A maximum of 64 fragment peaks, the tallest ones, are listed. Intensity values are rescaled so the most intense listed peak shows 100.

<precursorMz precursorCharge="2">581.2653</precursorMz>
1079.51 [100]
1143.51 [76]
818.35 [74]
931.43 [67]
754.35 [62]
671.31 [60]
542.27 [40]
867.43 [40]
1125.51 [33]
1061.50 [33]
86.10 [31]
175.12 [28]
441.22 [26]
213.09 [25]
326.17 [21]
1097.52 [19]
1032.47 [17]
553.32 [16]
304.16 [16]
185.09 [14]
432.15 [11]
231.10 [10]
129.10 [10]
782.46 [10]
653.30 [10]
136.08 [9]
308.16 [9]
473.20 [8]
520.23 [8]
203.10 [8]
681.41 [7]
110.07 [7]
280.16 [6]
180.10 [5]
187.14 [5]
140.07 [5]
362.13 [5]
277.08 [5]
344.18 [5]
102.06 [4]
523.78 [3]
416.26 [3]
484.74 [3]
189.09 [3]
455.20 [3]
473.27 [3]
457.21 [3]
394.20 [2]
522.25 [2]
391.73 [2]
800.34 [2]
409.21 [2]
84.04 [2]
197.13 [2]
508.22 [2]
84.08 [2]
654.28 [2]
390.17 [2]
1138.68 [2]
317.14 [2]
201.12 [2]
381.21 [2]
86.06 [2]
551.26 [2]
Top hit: ETLM[Oxidation]ETHER
Probability: 99%
Elemental formula: C46H76N14O19S; Monoisotopic mass: 1160.5132 Da; Error: +2.5 ppm; Intensity explained: 57%; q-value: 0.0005; Species: Homo sapiens; Neutral mass: 1160.516 Da; Stretches of unproven order: none
Fragment matches:
m/z 818.35: y6
m/z 931.43: y7
m/z 754.35: y6-CH4SO
m/z 671.31: y5
m/z 542.27: y4
m/z 867.43: y7-CH4SO
m/z 86.10: L/I immonium
m/z 175.12: y1
m/z 441.22: y3
m/z 213.09: b2-H2O
m/z 326.17: b3-H2O
m/z 1032.47: y8
m/z 304.16: y2
m/z 231.10: b2
m/z 653.30: y5-H2O
m/z 473.20: b4-H2O
m/z 203.10: a2
m/z 110.07: H immonium
m/z 277.08: internal M[Oxidation]E
m/z 344.18: b3
m/z 102.06: a1
m/z 457.21: y7-H2O++
m/z 800.34: y6-H2O
m/z 84.04: E-H2O immonium
m/z 654.28: y5-NH3
m/z 390.17: internal LM[Oxidation]E

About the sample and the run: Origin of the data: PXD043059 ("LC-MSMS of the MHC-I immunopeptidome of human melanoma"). Organism of origin: Homo sapiens. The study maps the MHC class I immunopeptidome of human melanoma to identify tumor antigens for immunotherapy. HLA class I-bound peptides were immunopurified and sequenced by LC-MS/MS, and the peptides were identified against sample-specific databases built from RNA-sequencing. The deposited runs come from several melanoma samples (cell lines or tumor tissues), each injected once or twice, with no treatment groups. The sample: extract: MHC class I immunoprecipitated peptides. The peptides were analyzed without enzymatic digestion. Instrument used: orbitrap.